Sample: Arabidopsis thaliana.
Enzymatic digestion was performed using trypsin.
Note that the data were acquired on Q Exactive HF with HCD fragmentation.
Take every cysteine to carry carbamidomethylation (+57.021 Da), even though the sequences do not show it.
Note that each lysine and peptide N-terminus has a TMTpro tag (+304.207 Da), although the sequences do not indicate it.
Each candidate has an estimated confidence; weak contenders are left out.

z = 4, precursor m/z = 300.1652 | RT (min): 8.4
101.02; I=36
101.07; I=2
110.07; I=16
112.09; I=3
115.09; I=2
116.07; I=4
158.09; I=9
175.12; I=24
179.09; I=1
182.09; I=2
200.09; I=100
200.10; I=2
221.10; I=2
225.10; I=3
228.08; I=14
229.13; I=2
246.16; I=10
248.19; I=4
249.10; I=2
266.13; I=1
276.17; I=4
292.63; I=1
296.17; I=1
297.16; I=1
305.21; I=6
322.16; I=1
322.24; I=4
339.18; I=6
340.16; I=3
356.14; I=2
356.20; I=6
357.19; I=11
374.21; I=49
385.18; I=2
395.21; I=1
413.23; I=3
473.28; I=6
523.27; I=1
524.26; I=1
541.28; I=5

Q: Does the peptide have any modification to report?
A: No reportable modification.

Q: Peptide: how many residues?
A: Its length is 7 residues.

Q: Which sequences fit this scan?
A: QSHQHTR (0.99)

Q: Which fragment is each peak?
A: 101.07 (imm. Q), 110.07 (imm. H), 112.09 (imm. R-NH3), 158.09 (y1-NH3), 175.12 (y1), 276.17 (y2), 305.21 (intact tag), 395.21 (y3-H2O), 413.23 (y3), 523.27 (y4-H2O), 524.26 (y4-NH3), 541.28 (y4)

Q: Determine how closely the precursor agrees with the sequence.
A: Theoretical m/z 300.1657; mass error -1.5 ppm.

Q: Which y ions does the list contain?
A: y1, y2, y3 and y4.

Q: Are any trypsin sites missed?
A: Missed sites: 0.

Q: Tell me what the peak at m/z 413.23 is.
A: The peak at m/z 413.23 is y3: the last 3 residues (HTR), charge 1+.